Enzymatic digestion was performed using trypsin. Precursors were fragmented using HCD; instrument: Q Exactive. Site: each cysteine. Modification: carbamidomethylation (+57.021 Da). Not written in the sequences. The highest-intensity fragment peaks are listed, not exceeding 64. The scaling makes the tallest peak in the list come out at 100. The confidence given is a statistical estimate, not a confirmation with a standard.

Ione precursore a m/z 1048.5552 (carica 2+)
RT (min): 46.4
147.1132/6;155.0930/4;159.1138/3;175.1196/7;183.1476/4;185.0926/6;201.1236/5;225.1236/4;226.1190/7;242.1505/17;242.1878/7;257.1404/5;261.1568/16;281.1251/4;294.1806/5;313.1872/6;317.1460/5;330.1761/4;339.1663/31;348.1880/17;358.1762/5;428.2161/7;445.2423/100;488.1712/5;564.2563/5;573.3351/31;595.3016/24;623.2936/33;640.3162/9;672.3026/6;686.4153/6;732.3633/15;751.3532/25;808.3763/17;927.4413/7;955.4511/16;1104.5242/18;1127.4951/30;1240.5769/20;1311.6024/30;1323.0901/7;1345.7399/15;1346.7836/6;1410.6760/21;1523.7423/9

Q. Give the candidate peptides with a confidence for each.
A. (pyro)-QVQFHQGFGDLAVLKPSNK (confidence 0.99)

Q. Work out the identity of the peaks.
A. y1 (147.11) | y2 (261.16) | y3 (348.19) | y4 (445.24) | y5 (573.34) | y6 (686.42) | y13 (1345.74) | b3 (339.17) | b5 (623.29) | b6 (751.35) | b7 (808.38) | b8 (955.45) | b10 (1127.50) | b10^2 (564.26) | b11 (1240.58) | b12 (1311.60) | b13 (1410.68) | b14 (1523.74) | y3-H2O (330.18) | y4-NH3 (428.22) | a5 (595.30) | int(PS) (185.09) | int(LK) (242.19) | int(KPS) (313.19)

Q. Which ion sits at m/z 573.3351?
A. Peak at m/z 573.3351, assigned y5: the last 5 residues (KPSNK), charge 1+.

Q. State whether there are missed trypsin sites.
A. No.

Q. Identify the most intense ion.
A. m/z 445.2423 is y4: the last 4 residues (PSNK), charge 1+.